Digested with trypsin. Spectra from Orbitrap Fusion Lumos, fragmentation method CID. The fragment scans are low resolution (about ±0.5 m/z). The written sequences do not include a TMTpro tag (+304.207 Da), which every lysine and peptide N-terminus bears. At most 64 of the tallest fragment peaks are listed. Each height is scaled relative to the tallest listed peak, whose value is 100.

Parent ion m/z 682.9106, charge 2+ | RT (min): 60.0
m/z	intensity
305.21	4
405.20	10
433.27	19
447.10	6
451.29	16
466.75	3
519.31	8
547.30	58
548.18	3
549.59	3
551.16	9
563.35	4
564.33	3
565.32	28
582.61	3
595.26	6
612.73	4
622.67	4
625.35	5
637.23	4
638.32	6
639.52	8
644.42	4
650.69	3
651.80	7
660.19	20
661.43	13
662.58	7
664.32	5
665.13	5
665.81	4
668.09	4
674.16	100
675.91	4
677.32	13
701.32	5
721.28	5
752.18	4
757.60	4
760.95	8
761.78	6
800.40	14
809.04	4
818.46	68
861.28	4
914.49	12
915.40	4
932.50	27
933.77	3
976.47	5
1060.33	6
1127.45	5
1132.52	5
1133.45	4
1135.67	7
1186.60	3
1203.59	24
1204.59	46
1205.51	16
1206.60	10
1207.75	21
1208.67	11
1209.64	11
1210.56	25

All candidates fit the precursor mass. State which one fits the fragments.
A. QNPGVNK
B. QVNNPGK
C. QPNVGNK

Select A (QNPGVNK). Ion types: b and y; matched: 13 for A, 5 for B and 10 for C.

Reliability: near certain, 99%
Matched peaks: 674.16 [p-H2O^2+], 818.46 [y(5)], 547.30 [b(2)], 565.32 [y(2)], 932.50 [y(6)], 433.27 [b(1)], 451.29 [y(1)], 800.40 [b(5)], 914.49 [b(6)], 405.20 [a(1)], 519.31 [a(2)], 701.32 [b(4)], 664.32 [y(3)], 644.42 [b(3)], 466.75 [y(6)^2+], 548.18 [b(2) 13C]